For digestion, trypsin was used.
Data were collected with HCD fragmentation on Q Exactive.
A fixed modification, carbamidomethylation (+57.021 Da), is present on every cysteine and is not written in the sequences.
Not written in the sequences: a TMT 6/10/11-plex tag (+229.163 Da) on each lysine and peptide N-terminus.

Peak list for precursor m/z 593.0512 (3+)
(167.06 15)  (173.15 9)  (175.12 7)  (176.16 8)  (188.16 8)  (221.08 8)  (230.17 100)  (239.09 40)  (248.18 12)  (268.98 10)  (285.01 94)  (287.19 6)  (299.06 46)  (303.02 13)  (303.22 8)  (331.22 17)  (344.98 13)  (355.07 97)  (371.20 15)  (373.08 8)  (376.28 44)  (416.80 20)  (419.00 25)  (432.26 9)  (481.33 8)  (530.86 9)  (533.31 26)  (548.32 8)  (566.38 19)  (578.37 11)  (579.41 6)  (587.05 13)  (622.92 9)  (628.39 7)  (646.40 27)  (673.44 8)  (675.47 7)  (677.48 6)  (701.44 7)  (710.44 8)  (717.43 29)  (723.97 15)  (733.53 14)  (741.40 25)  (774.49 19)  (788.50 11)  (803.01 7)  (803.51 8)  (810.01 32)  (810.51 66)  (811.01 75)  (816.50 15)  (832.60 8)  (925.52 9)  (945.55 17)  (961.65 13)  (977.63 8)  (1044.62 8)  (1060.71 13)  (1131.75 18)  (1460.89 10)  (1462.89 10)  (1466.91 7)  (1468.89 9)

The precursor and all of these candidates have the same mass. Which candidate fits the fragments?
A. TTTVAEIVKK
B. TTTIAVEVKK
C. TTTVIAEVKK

B, that is, TTTIAVEVKK. Tally of matched b and y ions: 13 for A, 22 for B and 16 for C.

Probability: 99%
Peaks accounted for: 230.17 -> cleaved tag; 303.22 -> a1; 331.22 -> b1; 376.28 -> y1; 416.80 -> y3²⁺; 432.26 -> b2; 481.33 -> y4²⁺; 530.86 -> y5²⁺; 533.31 -> b3; 566.38 -> y6²⁺; 587.05 -> precursor-H2O³⁺; 622.92 -> y7²⁺; 628.39 -> b4-H2O; 646.40 -> b4; 673.44 -> y8²⁺; 701.44 -> b9²⁺; 717.43 -> b5; 723.97 -> y9²⁺; 733.53 -> y2; 816.50 -> b6; 832.60 -> y3; 945.55 -> b7; 961.65 -> y4; 1044.62 -> b8; 1060.71 -> y5; 1131.75 -> y6